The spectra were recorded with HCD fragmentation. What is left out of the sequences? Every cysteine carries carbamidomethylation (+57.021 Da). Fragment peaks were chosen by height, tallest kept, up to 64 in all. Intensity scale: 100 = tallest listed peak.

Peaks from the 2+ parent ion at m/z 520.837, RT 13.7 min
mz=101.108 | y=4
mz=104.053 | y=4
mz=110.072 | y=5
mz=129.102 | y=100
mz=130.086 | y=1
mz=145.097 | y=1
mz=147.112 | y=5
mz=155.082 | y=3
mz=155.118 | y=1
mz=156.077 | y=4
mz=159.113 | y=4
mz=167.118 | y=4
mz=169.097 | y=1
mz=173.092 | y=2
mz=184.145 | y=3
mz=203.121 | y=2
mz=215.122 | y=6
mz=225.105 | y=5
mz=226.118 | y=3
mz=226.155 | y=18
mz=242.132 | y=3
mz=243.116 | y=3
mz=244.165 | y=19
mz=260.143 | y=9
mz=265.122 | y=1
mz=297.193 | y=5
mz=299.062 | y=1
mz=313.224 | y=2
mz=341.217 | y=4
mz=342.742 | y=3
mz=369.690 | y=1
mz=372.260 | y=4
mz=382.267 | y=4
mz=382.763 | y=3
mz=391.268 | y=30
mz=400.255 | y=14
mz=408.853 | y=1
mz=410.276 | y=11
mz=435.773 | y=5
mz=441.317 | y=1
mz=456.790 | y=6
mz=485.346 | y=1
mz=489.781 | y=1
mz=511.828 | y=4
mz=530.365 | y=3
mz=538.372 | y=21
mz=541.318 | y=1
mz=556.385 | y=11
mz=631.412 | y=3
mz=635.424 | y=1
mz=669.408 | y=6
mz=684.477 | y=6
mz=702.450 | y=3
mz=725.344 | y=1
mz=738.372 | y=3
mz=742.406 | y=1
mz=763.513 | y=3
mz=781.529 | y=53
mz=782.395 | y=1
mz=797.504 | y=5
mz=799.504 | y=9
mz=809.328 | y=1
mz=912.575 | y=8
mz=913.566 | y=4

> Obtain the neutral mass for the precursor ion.
It is 1039.659 Da, since (m/z − 1.00728) × 2 gives that value.

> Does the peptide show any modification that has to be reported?
No reportable modification.

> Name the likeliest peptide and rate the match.
KMPKALKPK
Est. probability: 0.99

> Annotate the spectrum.
a1 at 101.108; immonium M at 104.053; y1-H2O at 129.102; y1-NH3 at 130.086; y1 at 147.112; y2-H2O at 226.155; b2-H2O at 242.132; b2-NH3 at 243.116; y2 at 244.165; b2 at 260.143; PKA internal at 297.193; KAL internal at 313.224; y6 2+ at 342.742; y3 at 372.260; y7 2+ at 391.268; PKAL internal at 410.276; KALK internal at 441.317; y8 2+ at 456.790; y4 at 485.346; precursor-H2O 2+ at 511.828; PKALK internal at 538.372; y5 at 556.385; PKALKP internal at 635.424; b6 at 669.408; y6 at 684.477; y7 at 781.529; b7 at 797.504; y8 at 912.575

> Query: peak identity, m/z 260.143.
m/z 260.143 is assigned as b2, that is, the first 2 residues (KM), charge 1+.